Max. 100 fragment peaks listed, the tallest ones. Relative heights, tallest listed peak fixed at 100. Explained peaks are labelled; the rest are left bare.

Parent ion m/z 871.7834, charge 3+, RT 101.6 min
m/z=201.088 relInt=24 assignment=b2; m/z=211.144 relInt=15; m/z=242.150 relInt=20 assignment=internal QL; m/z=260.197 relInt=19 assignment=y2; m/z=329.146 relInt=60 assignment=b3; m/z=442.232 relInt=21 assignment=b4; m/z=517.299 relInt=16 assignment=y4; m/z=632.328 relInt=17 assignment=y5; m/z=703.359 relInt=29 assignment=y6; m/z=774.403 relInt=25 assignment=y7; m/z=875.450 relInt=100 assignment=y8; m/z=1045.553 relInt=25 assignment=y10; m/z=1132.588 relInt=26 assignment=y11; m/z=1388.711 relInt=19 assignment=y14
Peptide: AEQLAALQSAIEGAQSGITAADEQIK
Conf.: probable
Other contenders: none
Modified residues: none
Molecular formula: C110H185N31O42
Precursor mass error: -0.4 ppm
Measured neutral mass: 2612.328 Da

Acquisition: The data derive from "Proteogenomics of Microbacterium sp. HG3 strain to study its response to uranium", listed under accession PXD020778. Organism: Microbacterium sp. Sample details: strain: HG3. The sample was digested using trypsin. MS/MS acquired on Q Exactive HF.